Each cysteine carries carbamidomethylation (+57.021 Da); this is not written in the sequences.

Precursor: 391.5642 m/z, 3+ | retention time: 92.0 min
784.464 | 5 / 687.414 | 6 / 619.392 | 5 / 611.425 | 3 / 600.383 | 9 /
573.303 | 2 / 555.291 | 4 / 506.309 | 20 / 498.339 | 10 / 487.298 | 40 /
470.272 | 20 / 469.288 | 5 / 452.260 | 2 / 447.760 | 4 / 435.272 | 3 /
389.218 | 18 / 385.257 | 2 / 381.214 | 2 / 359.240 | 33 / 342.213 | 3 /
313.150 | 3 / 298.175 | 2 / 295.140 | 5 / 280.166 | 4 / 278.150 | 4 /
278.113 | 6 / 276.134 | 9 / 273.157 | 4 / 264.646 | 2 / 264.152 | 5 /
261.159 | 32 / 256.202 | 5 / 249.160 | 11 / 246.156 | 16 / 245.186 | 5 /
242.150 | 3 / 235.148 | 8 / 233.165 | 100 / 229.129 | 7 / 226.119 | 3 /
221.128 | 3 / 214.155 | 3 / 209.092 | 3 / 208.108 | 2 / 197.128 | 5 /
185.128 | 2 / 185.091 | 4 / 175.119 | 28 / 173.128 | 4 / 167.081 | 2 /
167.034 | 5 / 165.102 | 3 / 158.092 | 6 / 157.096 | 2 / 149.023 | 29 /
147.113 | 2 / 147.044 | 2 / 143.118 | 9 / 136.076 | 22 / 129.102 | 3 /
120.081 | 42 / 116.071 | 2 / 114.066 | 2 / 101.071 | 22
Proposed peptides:
* LFQPSIQLAR: 99%
Intensity explained: 70%
Cleavages seen: 8 of 9
Source protein: Glutathione hydrolase 1 proenzyme (Ggt1, Q60928)
Location: 155-164
Assignments:
233.165 a_2+
120.081 F immonium
487.298 y_4+
359.240 y_3+
261.159 b_2+
175.119 y_1+
101.071 Q immonium
470.272 y_4-NH3+
389.218 b_3+
246.156 y_2+
276.134 internal FQ
600.383 y_5+
229.129 y_2-NH3+
158.092 y_1-NH3+
687.414 y_6+
469.288 y_4-H2O+
295.140 internal QPS-H2O
784.464 y_7+
555.291 b_5-H2O+
185.091 internal PS
447.760 y_8-H2O++
280.166 internal PSI-H2O
313.150 internal QPS
226.119 internal QP
242.150 internal IQ
214.155 internal IQ-CO
342.213 y_3-NH3+
157.096 internal PS-CO
573.303 b_5+
298.175 internal PSI
167.081 internal PS-H2O
185.128 internal LA

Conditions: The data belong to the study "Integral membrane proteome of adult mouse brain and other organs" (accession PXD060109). Origin (species): Mus musculus. Sample conditions: genotype: wild type; material: kidney; extract: integral membrane fraction (carbonate-extracted); time: adult. Cleaved with trypsin.